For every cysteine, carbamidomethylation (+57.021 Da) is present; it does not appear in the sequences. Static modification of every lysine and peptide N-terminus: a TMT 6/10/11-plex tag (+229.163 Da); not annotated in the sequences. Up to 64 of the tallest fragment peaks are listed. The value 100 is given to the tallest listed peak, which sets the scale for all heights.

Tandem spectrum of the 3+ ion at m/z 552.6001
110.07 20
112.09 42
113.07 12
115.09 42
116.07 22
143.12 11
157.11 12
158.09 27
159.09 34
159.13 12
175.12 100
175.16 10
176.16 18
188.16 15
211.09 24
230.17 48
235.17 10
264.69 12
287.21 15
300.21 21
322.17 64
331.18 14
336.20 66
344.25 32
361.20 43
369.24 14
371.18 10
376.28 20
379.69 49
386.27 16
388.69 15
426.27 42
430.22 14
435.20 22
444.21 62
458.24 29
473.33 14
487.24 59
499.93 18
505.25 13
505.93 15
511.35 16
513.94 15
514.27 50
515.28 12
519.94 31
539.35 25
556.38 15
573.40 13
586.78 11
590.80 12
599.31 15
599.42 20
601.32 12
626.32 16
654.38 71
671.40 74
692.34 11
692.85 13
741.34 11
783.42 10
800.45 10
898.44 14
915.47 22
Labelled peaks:
175.12	y_1 +R
361.20	y_2 +W
386.27	b_1 +R
556.38	b_3 +GL
671.40	b_4 +D
336.20	b_4++
800.45	b_5 +E
915.47	b_6 +D
458.24	b_6++
741.34	b_10++
157.11	y_1-H2O
158.09	y_1-NH3
430.22	y_3-H3PO4
487.24	y_4-H3PO4
322.17	y_5-H3PO4++
379.69	y_6-H3PO4++
444.21	y_7-H3PO4++
586.78	y_10-H3PO4++
426.27	b_2-NH3
539.35	b_3-NH3
654.38	b_4-NH3
783.42	b_5-NH3
898.44	b_6-NH3
599.31	b_9-H3PO4++
519.94	precursor-H3PO4+++
112.09	R-NH3 immonium
159.09	W immonium
230.17	cleaved tag
Assignment: RGLDEDRGS[Phospho]WR (0.99)
Mods: phosphorylation on S9 | Molecular formula: C63[13C]4H108N22[15N]O24P | Monoisotopic mass: 1654.7780 Da | Bond coverage: 7 of 10 | Species: Homo sapiens | Measured neutral mass: 1654.778 Da | Stretches of unproven order: G2-L3, R7-S9

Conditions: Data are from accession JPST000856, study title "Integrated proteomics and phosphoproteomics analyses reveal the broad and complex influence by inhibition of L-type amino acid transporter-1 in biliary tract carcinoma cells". The sample was obtained from Homo sapiens. Sample details: strain: KKU-100; material: biliary tract cancer cells; extract: IMAC phosphopeptide enrichment. The digest was prepared with trypsin. Run on Q Exactive.